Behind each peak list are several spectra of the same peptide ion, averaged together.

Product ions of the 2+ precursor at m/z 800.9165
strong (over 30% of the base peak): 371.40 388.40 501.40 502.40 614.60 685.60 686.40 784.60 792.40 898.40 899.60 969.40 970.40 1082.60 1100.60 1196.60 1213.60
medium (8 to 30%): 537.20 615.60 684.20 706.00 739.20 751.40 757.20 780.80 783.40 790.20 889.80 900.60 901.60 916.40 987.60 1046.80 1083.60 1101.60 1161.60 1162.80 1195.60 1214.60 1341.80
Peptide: EFYDFDVALLQLK
Assignment confidence: near certain
Not ruled out: none in contention
PTMs: none
Molecular formula: C77H113N15O22
Intensity explained: 79%
Bond coverage: 9 of 12
Order taken from the database: E1-Y3, L12-K13
Peak annotations: 388.40 y_3; 501.40 y_4; 502.40 y_4 isotope; 537.20 b_4-18; 614.60 y_5; 615.60 y_5 isotope; 684.20 b_5-18; 685.60 y_6; 686.40 y_6 isotope; 784.60 y_7; 792.40 parent-18(2+); 898.40 b_7-18; 899.60 y_8; 900.60 y_8 isotope; 916.40 b_7; 969.40 b_8-18; 970.40 b_8-18 isotope; 987.60 b_8; 1046.80 y_9; 1082.60 b_9-18; 1083.60 b_9-18 isotope; 1100.60 b_9; 1101.60 b_9 isotope; 1161.60 y_10; 1195.60 b_10-18; 1213.60 b_10; 1214.60 b_10 isotope; 1341.80 b_11

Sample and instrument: Source species: Danio rerio. Spectra were acquired by CID fragmentation. Fragment m/z values are accurate only to about 0.5.